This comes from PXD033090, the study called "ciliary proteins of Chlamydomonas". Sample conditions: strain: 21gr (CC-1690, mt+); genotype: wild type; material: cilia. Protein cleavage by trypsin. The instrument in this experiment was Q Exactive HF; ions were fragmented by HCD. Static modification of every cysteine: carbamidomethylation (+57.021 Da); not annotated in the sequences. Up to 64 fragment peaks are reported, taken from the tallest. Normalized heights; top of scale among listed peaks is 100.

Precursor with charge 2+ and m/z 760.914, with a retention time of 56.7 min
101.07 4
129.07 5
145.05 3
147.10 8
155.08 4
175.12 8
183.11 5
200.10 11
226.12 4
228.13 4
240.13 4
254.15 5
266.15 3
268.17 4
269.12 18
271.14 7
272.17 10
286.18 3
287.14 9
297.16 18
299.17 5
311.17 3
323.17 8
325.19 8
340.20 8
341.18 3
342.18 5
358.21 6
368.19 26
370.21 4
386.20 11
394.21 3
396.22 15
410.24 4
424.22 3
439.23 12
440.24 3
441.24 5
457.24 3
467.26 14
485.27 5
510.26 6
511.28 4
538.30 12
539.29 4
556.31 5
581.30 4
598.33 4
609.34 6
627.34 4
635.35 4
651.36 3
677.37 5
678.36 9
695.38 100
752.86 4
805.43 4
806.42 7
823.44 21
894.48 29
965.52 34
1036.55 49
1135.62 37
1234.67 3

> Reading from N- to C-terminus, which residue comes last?
R, arginine.

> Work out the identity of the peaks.
175.12 = y1+ +R, 272.17 = y2+ +P, 598.33 = y6+, 695.38 = y7+ +P, 823.44 = y8+ +Q, 894.48 = y9+ +A, 965.52 = y10+ +A, 1036.55 = y11+ +A, 1135.62 = y12+ +V, 129.07 = b2+ +GA, 200.10 = b3+ +A, 287.14 = b4+ +S, 386.20 = b5+ +V, 485.27 = b6+ +V, 556.31 = b7+ +A, 627.34 = b8+ +A, 581.30 = y6-NH3+, 677.37 = y7-H2O+, 678.36 = y7-NH3+, 805.43 = y8-H2O+, 806.42 = y8-NH3+, 439.23 = y9-NH3++, 510.26 = y11-NH3++, 269.12 = b4-H2O+, 368.19 = b5-H2O+, 467.26 = b6-H2O+, 538.30 = b7-H2O+, 609.34 = b8-H2O+, 101.07 = a2+, 358.21 = a5+, 226.12 = internal QP, 266.15 = internal PPA, 268.17 = internal SVV-H2O, 271.14 = internal AAQ, 286.18 = internal SVV, 297.16 = internal AQP, 323.17 = internal QPP, 342.18 = internal AAAQ, 394.21 = internal AQPP, 424.22 = internal PPAGT

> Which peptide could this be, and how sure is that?
GAASVVAAAQPPAGTPR 99%

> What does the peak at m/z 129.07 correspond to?
For m/z 129.07, the assignment is b2+: the first 2 residues (GA), charge 1+.